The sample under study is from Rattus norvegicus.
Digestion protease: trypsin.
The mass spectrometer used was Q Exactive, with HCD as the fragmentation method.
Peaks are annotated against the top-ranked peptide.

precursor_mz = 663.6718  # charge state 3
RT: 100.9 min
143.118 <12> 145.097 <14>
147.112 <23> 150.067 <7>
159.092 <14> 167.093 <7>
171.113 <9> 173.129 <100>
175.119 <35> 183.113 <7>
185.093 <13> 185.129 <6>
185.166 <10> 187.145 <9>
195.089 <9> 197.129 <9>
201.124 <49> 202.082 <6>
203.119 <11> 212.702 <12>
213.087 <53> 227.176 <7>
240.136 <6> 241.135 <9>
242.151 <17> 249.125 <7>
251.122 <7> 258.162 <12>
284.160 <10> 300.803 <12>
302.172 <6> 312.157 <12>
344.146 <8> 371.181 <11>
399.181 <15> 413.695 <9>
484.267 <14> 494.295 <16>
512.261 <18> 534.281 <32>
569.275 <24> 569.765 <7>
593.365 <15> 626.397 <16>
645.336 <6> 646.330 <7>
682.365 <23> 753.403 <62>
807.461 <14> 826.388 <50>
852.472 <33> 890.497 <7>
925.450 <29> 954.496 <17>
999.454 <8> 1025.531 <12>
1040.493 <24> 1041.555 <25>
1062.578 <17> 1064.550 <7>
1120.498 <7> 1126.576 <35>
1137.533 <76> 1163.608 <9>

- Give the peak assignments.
  y1 (175.119), int(GIA) (242.151), int(VPD) (312.157), a4 (371.181), b4 (399.181), y6^2 (413.695), a5 (484.267), b5 (512.261), y4 (534.281), b7 (682.365), b8 (753.403), y6 (826.388), b9 (852.472), y7 (925.450), b11 (1064.550), y9-17 (1120.498), y9 (1137.533)

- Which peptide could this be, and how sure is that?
  GFGHIGIAVPDVYEAC[Carbamidomethyl]KR
Match probability: 99%
Apparently also in the isolation window: TVTAM[Oxidation]DVVYALK, 2+, precursor 663.85. Ions: y1 (147.112), b2 (201.124), b3 (302.172), y4 (494.295), y5 (593.365), y7 (807.461), y8 (954.496), y9 (1025.531), y10 (1126.576)